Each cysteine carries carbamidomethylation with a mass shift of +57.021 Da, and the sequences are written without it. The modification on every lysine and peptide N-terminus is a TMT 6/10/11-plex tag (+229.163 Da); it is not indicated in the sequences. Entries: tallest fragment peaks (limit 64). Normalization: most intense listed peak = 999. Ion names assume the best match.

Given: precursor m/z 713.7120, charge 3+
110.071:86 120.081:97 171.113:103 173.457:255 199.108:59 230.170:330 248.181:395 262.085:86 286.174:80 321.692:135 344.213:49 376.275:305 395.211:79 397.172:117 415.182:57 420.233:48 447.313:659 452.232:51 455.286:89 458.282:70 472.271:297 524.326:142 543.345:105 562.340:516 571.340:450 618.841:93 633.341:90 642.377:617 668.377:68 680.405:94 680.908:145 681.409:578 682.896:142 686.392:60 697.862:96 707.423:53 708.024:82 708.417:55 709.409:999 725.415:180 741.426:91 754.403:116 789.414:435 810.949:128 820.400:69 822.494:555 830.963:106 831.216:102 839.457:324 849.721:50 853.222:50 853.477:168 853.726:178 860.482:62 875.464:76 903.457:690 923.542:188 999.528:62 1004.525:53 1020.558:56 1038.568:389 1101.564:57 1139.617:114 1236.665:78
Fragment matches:
120.081,immonium F
171.113,internal VA
199.108,internal PT
230.170,intact tag
262.085,internal M[Oxidation]N
344.213,b1
376.275,y1
415.182,internal PTN[Deamidated]T
447.313,y2
472.271,b2
543.345,a3
562.340,y3
571.340,b3
618.841,y9++
642.377,b4
709.409,y4
725.415,b5-CH4SO
789.414,b5
822.494,y5
839.457,b6-CH4SO
875.464,a6
903.457,b6
923.542,y6
1020.558,y7-H2O
1038.568,y7
1101.564,b8
1139.617,y8
1236.665,y9
Shortlist:
1. NQVAM[Oxidation]NPTN[Deamidated]TIFDAK (0.99)
Calculated mass: 2138.1084 Da
Error: +2.7 ppm
Matched intensity: 65%
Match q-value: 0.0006
Species: Homo sapiens
Measured neutral mass: 2138.114 Da
Order not shown by the fragments: none

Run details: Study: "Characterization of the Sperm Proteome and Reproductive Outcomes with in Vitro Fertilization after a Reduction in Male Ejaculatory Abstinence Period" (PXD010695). This sample is of Homo sapiens origin. Experimental condition: material: sperm from semen; clinical group: normal. Proteolysis: trypsin. Acquired on Orbitrap Fusion with HCD.